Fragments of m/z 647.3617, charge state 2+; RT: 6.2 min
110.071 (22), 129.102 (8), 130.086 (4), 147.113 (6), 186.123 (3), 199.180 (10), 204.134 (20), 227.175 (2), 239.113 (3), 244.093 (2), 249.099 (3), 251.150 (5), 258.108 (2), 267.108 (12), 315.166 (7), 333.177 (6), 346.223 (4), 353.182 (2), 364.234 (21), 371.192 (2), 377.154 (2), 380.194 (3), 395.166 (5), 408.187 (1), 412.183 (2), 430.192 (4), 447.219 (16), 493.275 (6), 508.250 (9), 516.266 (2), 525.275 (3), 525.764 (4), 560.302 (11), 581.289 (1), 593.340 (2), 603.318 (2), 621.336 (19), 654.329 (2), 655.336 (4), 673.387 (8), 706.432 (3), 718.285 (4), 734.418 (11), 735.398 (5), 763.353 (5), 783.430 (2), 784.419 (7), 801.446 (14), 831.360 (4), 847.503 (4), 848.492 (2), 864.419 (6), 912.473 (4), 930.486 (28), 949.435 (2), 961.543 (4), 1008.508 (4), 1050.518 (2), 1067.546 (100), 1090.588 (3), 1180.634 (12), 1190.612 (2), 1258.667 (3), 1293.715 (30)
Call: LLHEQIINEGK (prob. 99%)
Modified residues: none
Molecular formula: C57H96N16O18
Monoisotopic mass: 1292.7089 Da
Mass error: -0.0 ppm
Explained intensity: 90%
Cleavages seen: 10 of 10
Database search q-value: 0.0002
Precursor neutral mass: 1292.709 Da
Order taken from the database: none
Fragment assignments:
y9 1067.546
p 1293.715
y8 930.486
H immonium 110.071
b3 364.234
y2 204.134
b5 621.336
y4 447.219
y7 801.446
HE internal 267.108
y10 1180.634
b6 734.418
y5 560.302
a2 199.180
LHEQ internal 508.250
y6 673.387
y1-H2O 129.102
y3-H2O 315.166
y7-NH3 784.419
y1 147.113
b4 493.275
y3 333.177
LH internal 251.150
HEQ internal 395.166
y9-NH3^2+ 525.764
y8-H2O 912.473
y4-NH3 430.192
b7 847.503
b8 961.543
b3-H2O 346.223
y1-NH3 130.086
y2-H2O 186.123
HE-CO internal 239.113
b9 1090.588
HE-H2O internal 249.099
y9-H2O^2+ 525.275
LHE internal 380.194
HEQ-H2O internal 377.154
a5 593.340
y7-H2O 783.430
EQI internal 371.192
NE internal 244.093
EQ internal 258.108
y9-NH3 1050.518
EQI-H2O internal 353.182
b2 227.175

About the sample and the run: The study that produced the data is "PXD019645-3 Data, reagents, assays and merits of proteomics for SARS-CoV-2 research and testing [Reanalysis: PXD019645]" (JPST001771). Sample details: material: cells. Protein cleavage by trypsin. The mass spectrometer used for acquisition was Orbitrap Fusion Lumos.